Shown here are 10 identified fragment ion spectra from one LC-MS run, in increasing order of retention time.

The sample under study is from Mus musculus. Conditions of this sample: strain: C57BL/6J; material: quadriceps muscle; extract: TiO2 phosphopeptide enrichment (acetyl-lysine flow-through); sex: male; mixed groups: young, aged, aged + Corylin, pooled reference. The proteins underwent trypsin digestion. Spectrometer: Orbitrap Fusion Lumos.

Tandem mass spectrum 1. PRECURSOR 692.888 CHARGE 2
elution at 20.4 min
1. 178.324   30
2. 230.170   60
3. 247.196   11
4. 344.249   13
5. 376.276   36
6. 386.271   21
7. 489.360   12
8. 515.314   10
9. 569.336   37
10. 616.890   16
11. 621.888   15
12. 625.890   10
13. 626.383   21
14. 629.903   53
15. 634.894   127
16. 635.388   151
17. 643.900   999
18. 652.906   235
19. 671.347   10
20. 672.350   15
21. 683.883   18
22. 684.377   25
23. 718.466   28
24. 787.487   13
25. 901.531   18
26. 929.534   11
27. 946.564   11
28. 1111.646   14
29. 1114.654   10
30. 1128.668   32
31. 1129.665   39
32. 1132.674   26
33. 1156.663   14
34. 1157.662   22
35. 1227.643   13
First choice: (+229.16)-RNS(+79.97)TQLK(+229.16) - near certain, 98%
Identified fragments:
tag ion	230.170
y1	376.276
b1	386.271
y2	489.360
b3-H3PO4	569.336
precursor-H3PO4++	643.900
precursor-H2O++	683.883
precursor-NH3++	684.377
y4	718.466
y5-H3PO4	787.487
y6-H3PO4	901.531

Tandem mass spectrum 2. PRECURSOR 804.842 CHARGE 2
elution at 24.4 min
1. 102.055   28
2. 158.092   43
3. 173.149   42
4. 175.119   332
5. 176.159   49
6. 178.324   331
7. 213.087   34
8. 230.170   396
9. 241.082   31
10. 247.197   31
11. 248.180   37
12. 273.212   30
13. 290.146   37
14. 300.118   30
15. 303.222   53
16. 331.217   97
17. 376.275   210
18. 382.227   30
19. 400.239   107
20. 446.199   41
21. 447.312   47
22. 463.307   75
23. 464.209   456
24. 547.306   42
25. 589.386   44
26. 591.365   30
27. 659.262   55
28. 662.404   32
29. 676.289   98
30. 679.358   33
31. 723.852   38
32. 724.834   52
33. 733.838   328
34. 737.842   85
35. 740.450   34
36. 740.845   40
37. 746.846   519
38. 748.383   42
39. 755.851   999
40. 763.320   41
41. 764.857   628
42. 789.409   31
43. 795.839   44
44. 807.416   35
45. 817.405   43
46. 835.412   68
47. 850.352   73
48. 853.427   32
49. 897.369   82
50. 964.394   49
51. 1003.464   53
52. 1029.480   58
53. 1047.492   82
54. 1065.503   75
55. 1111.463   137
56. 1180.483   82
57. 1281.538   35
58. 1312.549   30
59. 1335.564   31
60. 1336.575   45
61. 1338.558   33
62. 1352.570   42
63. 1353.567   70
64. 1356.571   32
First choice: (+229.16)-TS(+79.97)FNSSPDSSDR - near certain, 99%
Identified fragments:
y1-NH3	158.092
y1	175.119
PD internal	213.087
tag ion	230.170
y2	290.146
SPD internal	300.118
a1	303.222
b1	331.217
b2-H3PO4	400.239
y4-H2O	446.199
y4	464.209
b3-H3PO4	547.306
y6-NH3	659.262
y6	676.289
b5-H3PO4	748.383
precursor-H3PO4++	755.851
y7	763.320
precursor-H2O++	795.839
b6-H3PO4	835.412
y8	850.352
y9	964.394
b8-H3PO4	1047.492
y10	1111.463
y11-H3PO4	1180.483
b11-H3PO4	1336.575

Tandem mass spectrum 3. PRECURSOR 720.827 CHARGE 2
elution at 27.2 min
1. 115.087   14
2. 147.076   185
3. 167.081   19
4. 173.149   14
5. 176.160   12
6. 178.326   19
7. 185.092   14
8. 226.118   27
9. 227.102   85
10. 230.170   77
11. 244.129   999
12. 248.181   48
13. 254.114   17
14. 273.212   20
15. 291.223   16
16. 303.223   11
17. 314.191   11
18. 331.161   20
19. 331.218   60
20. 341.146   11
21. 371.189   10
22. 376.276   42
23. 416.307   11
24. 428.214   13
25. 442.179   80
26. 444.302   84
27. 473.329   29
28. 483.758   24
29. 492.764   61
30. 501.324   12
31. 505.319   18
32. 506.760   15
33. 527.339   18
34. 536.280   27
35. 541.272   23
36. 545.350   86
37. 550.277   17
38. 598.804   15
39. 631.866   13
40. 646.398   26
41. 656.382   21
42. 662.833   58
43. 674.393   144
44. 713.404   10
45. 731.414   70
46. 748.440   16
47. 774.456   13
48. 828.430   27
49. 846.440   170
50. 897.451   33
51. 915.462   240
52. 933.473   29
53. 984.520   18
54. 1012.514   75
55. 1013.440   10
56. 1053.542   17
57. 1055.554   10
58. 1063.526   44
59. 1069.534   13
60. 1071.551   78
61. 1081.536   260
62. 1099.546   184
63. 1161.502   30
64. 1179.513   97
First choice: (+229.16)-TLTEGDS(+79.97)PSPQ - near certain, 99%
Identified fragments:
y1	147.076
PS-H2O internal	167.081
PS internal	185.092
y2-H2O	226.118
y2-NH3	227.102
tag ion	230.170
y2	244.129
a1	303.223
y3	331.161
b1	331.218
a2	416.307
y4	428.214
b2	444.302
b3-H2O	527.339
b3	545.350
a4	646.398
b4-H2O	656.382
b4	674.393
b5-H2O	713.404
b5	731.414
b6-H2O	828.430
b6	846.440
b7-H3PO4	915.462
b8-H3PO4	1012.514
b7	1013.440
b9-H3PO4	1099.546
b9-H2O	1179.513

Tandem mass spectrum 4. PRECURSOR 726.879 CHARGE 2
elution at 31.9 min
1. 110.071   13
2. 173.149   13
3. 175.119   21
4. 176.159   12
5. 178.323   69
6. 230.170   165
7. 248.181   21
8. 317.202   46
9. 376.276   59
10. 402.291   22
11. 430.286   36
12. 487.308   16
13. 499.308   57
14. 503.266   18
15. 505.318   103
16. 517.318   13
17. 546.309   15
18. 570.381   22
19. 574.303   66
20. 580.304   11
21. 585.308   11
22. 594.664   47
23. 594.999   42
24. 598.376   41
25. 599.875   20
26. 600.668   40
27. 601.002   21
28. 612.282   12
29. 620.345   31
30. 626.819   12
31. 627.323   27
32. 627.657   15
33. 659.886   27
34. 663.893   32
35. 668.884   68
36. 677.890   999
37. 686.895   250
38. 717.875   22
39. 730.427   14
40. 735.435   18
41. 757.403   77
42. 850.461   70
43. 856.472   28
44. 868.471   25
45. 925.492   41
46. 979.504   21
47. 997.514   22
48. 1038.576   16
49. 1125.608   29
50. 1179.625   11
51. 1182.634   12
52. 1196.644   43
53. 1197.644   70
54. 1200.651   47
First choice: (+229.16)-SIS(+79.97)VHDEK(+229.16) - near certain, 99%
Identified fragments:
imm(H)	110.071
tag ion	230.170
b1	317.202
y1	376.276
a2	402.291
b2	430.286
y2-H2O	487.308
b3-H3PO4	499.308
y2	505.318
b4-H3PO4	598.376
y3	620.345
precursor-H3PO4++	677.890
precursor-H2O++	717.875
b5-H3PO4	735.435
y4	757.403
b6-H3PO4	850.461
y5	856.472
y6-H3PO4	925.492
b7-H3PO4	979.504
y7-H3PO4	1038.576

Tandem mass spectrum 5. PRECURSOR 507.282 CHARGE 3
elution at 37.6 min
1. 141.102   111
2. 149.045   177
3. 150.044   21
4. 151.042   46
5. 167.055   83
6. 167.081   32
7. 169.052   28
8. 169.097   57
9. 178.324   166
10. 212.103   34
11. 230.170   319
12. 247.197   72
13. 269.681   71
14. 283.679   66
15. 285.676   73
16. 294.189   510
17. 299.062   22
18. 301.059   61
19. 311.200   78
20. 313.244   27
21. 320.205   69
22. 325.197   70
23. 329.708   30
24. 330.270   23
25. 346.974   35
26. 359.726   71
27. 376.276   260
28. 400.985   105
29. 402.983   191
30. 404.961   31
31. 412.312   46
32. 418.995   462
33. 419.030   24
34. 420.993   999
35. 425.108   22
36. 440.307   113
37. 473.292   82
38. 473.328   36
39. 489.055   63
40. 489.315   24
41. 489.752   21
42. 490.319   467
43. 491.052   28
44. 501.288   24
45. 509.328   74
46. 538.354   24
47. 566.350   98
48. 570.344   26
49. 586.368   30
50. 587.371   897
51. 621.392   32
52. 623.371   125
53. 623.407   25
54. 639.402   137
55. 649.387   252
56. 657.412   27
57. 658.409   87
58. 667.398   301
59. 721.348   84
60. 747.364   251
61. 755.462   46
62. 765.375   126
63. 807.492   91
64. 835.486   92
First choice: (+229.16)-PLS(+79.97)GTPAPNK(+229.16) - near certain, 99%
Identified fragments:
PA-CO internal	141.102
PA internal	169.097
PN internal	212.103
tag ion	230.170
y3-NH3++	285.676
y3++	294.189
y4++	329.708
y1	376.276
a2	412.312
b2	440.307
y2-NH3	473.292
y2	490.319
b3-H3PO4	509.328
b4-H3PO4	566.350
y3-NH3	570.344
y3	587.371
y4	658.409
b5-H3PO4	667.398
b5-H2O	747.364
y5	755.462
b5	765.375
b7-H3PO4	835.486

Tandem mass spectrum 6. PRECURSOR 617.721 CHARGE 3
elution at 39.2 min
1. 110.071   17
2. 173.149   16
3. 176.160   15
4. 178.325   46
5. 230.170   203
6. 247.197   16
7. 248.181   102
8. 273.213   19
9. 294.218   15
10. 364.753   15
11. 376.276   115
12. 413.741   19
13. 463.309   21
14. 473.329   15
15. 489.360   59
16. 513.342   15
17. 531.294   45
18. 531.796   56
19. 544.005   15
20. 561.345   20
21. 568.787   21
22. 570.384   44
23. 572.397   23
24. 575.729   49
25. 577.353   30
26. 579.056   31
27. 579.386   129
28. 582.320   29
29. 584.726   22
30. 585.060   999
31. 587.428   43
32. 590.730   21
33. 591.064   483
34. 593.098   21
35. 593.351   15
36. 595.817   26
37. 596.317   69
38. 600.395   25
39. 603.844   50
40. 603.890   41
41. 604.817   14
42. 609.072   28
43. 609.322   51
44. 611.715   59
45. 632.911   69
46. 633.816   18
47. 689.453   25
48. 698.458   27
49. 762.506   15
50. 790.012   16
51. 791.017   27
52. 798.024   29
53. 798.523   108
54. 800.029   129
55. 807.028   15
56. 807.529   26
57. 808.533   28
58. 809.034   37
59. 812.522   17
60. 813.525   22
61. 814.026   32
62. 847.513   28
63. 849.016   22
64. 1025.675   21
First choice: (+229.16)-K(+229.16)PVIERT(+79.97)LK(+229.16) - near certain, 99%
Identified fragments:
tag ion	230.170
b1++	294.218
y4-H3PO4++	364.753
y1	376.276
y4++	413.741
y2	489.360
b5++	513.342
y3-H3PO4	572.397
precursor-H3PO4+++	585.060
b1	587.428
precursor-H2O+++	611.715
b7-H3PO4++	632.911
b8-H3PO4++	689.453
b5	1025.675

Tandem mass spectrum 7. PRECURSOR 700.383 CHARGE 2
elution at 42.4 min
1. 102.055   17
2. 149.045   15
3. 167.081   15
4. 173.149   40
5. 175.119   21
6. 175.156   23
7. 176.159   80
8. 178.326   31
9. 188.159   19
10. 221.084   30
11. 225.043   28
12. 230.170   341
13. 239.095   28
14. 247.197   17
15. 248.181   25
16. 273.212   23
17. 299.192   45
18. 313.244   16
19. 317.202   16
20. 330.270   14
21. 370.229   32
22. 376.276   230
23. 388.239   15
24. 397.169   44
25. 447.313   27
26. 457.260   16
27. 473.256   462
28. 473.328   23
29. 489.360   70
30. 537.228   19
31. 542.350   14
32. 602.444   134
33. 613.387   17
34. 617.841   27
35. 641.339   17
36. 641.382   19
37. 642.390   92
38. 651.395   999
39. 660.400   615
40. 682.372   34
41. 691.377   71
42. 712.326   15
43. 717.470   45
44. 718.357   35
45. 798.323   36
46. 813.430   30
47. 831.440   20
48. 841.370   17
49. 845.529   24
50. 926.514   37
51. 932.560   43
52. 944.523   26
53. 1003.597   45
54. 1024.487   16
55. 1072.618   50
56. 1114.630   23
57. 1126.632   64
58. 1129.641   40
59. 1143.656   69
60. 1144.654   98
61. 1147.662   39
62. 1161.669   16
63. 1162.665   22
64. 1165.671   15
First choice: (+229.16)-S(+79.97)ASQDLIK(+229.16) - near certain, 99%
Identified fragments:
tag ion	230.170
b2-H3PO4	370.229
y1	376.276
b1	397.169
b3-H3PO4	457.260
y2	489.360
b3-H2O	537.228
y3	602.444
precursor-H3PO4++	651.395
precursor-H2O++	691.377
y4	717.470
b5	798.323
b6-H3PO4	813.430
y5	845.529
b7-H3PO4	926.514
y6	932.560
y7	1003.597
b7	1024.487

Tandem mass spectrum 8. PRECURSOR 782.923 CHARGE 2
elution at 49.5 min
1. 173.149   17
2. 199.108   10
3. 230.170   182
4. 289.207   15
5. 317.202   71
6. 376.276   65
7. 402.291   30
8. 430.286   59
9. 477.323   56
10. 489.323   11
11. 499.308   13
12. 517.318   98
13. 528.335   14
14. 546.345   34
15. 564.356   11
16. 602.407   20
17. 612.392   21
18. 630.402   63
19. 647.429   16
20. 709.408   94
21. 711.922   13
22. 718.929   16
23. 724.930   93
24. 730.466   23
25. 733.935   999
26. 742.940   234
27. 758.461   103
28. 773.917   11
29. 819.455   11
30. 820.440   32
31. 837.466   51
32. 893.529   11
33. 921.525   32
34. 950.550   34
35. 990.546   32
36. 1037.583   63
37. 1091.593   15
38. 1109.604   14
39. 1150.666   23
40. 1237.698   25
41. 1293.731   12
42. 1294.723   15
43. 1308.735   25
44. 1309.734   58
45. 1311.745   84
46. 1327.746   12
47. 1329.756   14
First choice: (+229.16)-SLSLQYS(+79.97)TK(+229.16) - near certain, 99%
Identified fragments:
tag ion	230.170
a1	289.207
b1	317.202
y1	376.276
a2	402.291
b2	430.286
y2	477.323
a3	489.323
b3-H2O	499.308
b3	517.318
y3-H3PO4	546.345
a4	602.407
b4-H2O	612.392
b4	630.402
y4-H3PO4	709.408
a5	730.466
precursor-H3PO4++	733.935
b5	758.461
precursor-H2O++	773.917
y5-H3PO4	837.466
a6	893.529
b6	921.525
y6-H3PO4	950.550
b7-H3PO4	990.546
y7-H3PO4	1037.583
b8-H3PO4	1091.593
y8-H3PO4	1150.666

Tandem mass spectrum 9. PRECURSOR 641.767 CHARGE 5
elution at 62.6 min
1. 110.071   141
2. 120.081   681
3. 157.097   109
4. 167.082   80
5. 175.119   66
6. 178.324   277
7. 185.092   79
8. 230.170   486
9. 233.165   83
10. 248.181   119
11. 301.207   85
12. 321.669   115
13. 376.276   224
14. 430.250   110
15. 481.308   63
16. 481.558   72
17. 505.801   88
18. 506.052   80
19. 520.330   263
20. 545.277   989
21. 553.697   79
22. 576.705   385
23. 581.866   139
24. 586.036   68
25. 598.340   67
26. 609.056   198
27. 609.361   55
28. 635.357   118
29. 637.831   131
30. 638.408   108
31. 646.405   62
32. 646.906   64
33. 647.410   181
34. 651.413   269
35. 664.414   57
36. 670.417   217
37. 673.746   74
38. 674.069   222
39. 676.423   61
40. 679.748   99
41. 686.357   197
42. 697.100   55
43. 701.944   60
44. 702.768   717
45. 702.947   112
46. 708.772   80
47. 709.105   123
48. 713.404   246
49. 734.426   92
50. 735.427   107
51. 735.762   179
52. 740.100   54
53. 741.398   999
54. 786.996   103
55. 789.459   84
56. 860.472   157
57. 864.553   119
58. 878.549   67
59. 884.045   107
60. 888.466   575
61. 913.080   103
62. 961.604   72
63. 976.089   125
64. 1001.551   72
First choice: (+229.16)-AEDPVFLPSPPS(+79.97)K(+229.16)PK(+229.16)IVDSGK(+229.16) - very likely, 90% or (+229.16)-AEDPVFLPS(+79.97)PPSK(+229.16)PK(+229.16)IVDSGK(+229.16) - long shot, 5%
These differ only in where the modification sits.
Identified fragments, taking the likeliest candidate:
imm(F)	120.081
PS-CO internal	157.097
PS-H2O internal	167.082
PS internal	185.092
tag ion	230.170
b1	301.207
y1	376.276
b2	430.250
y3	520.330
b3	545.277
y9+++	553.697
y10+++	609.361
y4	635.357
y8++	651.413
y12+++	674.069
a5	713.404
y5	734.426
y14+++	735.427
y14+++ M+1	735.762
b5	741.398
a6	860.472
y10-H3PO4++	864.553
b6	888.466
y11-H3PO4++	913.080
y12-H3PO4++	961.604
b7	1001.551

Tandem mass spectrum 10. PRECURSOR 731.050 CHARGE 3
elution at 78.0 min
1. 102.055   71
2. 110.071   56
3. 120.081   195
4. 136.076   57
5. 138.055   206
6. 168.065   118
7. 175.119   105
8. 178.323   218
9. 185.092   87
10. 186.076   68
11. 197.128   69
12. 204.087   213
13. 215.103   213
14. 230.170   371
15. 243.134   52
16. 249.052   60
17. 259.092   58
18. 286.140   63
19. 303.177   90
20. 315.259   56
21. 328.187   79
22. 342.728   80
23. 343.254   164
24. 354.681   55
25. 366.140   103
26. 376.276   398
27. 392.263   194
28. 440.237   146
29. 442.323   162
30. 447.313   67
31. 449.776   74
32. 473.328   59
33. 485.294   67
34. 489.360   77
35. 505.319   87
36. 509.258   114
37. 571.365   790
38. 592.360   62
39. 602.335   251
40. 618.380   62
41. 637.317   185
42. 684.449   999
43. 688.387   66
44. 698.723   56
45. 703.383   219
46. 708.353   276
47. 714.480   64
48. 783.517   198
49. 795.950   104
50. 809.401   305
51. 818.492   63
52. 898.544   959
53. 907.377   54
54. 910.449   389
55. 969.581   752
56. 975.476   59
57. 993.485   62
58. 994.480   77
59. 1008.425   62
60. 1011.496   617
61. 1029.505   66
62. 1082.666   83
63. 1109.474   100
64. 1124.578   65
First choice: (+229.16)-IVEIVDAITTTAQS(+79.97)HQR - near certain, 99%
Identified fragments:
imm(E)	102.055
imm(H)	110.071
y1	175.119
VD internal	215.103
tag ion	230.170
EI internal	243.134
VDA internal	286.140
y2	303.177
a1	315.259
IVD internal	328.187
b1	343.254
y6-H3PO4++	354.681
y3	440.237
b2	442.323
y4-H3PO4	509.258
b3	571.365
y5-H3PO4	637.317
b4	684.449
y6-H3PO4	708.353
b5	783.517
y7-H3PO4	809.401
b6	898.544
y7	907.377
y8-H3PO4	910.449
b7	969.581
y8	1008.425
y9-H3PO4	1011.496
b8	1082.666
y9	1109.474
y10-H3PO4	1124.578